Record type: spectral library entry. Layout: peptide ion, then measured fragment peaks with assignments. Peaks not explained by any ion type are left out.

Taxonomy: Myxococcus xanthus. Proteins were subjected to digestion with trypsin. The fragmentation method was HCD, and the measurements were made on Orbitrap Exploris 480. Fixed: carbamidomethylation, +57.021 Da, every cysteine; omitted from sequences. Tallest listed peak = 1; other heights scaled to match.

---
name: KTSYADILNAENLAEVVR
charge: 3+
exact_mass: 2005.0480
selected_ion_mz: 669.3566
m_z: [274.188,299.171,300.154,315.130,373.256,502.299,503.764,539.286,551.282,573.336,666.309,686.421,717.370,751.402,761.385,779.393,783.434,800.463,892.477,911.491,912.486,929.505,983.522,1000.542,1006.520,1077.560,1097.566,1114.584,1206.603,1320.649]
intensity: [0.135,0.055,0.047,0.089,0.182,0.405,0.078,0.101,0.071,1.000,0.341,0.303,0.086,0.068,0.069,0.661,0.088,0.667,0.335,0.058,0.095,0.379,0.057,0.214,0.181,0.126,0.099,0.249,0.079,0.091]
label: ["y2","b3-H2O","b3-NH3","internal-NAE","y3","y4","b9^2","b10^2","b5","y5","b6","y6","b13^2","a7","b7-H2O","b7","y7-NH3","y7","b8","y8-H2O","y8-NH3","y8","y9-NH3","y9","b9","b10","y10-NH3","y10","b11","b12"]
Confidence: 0.99

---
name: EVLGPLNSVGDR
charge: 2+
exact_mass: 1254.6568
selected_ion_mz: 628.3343
m_z: [268.166,324.193,347.167,381.214,420.714,429.227,446.236,457.738,514.280,533.267,647.310,760.395,857.447,914.468,1027.553]
intensity: [0.089,0.149,0.171,0.067,0.061,0.638,0.108,0.266,0.261,0.242,0.426,0.160,0.607,1.000,0.458]
label: ["internal-LGP","b3-H2O","y3","b4-H2O","y8-NH3^2","y8^2","y4","y9^2","y10^2","y5","y6","y7","y8","y9","y10"]
Confidence: 0.99

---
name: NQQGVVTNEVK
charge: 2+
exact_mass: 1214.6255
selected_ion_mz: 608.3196
m_z: [371.168,428.189,489.268,542.292,590.319,689.386,788.457,845.473,956.510,973.534]
intensity: [0.188,0.196,0.125,0.189,0.392,0.650,0.138,1.000,0.502,0.588]
label: ["b3","b4","y4","y10-H2O^2","y5","y6","y7","y8","y9-NH3","y9"]
Confidence: 0.99